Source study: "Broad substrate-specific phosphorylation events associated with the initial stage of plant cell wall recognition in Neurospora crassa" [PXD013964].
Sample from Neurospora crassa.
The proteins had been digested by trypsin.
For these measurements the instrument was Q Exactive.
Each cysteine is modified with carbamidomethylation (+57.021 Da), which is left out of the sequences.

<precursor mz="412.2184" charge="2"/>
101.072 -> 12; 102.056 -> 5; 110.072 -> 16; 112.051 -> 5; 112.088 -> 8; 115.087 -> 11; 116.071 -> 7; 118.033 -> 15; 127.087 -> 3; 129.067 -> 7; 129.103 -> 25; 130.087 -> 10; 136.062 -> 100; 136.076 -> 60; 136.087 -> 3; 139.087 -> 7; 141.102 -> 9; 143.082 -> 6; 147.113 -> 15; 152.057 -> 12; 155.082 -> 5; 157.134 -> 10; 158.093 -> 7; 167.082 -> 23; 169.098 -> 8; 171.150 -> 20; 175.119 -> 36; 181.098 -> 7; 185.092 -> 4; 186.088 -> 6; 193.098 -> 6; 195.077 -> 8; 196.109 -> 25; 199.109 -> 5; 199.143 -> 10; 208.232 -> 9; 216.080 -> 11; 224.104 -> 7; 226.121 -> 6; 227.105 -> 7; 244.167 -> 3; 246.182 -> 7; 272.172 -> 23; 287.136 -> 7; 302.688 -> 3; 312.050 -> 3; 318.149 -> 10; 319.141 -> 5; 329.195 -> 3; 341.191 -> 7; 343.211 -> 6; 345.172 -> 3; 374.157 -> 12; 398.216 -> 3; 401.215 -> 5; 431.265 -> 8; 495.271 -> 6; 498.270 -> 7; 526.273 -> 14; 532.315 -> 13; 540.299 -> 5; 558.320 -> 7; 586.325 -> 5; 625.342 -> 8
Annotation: 147.113 -> y1, 246.182 -> y2, 431.265 -> y4, 532.315 -> y5, 129.067 -> b2, 129.103 -> y1-18, 130.087 -> y1-17, 101.072 -> a2, 136.076 -> Y immonium
Best match: AGYTGQVK, near certain
PTMs: none
Formula: C36H58N10O12
Theoretical neutral mass: 822.4236 Da
Matched intensity: 22%
Bonds covered: 5 of 7
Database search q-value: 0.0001
Species: Neurospora crassa